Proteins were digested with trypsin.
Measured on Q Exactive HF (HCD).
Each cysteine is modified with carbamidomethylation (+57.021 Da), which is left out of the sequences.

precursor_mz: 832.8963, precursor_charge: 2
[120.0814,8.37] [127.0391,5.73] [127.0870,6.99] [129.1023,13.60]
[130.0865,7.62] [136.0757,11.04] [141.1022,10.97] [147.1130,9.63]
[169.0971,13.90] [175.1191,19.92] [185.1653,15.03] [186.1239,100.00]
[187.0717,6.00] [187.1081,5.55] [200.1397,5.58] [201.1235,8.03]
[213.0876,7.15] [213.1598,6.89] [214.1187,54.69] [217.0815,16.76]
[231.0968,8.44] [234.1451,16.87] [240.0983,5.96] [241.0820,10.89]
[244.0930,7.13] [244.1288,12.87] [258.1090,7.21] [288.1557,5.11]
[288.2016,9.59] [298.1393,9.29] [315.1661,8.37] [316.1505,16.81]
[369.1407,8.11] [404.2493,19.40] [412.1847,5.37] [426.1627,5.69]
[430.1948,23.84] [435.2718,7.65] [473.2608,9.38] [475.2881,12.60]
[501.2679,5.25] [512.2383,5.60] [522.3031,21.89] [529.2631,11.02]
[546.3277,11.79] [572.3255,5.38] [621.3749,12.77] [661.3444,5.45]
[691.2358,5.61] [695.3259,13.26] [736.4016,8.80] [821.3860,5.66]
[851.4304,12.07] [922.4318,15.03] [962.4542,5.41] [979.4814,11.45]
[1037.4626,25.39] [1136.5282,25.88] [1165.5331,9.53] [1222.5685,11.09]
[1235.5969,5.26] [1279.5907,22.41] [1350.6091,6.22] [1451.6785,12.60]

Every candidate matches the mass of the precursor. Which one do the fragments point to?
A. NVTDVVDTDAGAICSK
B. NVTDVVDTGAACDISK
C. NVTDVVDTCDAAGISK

Pick C, NVTDVVDTCDAAGISK.

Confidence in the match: 0.99
Ion assignments: y1-18 129.1023 | y1-17 130.0865 | y1 147.1130 | a2 186.1239 | internal DA 187.0717 | internal VT 201.1235 | b2 214.1187 | internal TD 217.0815 | y2 234.1451 | internal DAA 258.1090 | b3-17 298.1393 | b3 315.1661 | internal VTD 316.1505 | y4 404.2493 | b4-18 412.1847 | b4 430.1948 | y5 475.2881 | a5 501.2679 | b5-17 512.2383 | b5 529.2631 | y6 546.3277 | y8 821.3860 | y9 922.4318 | y10 1037.4626 | y11 1136.5282 | y12 1235.5969 | y13 1350.6091 | y14 1451.6785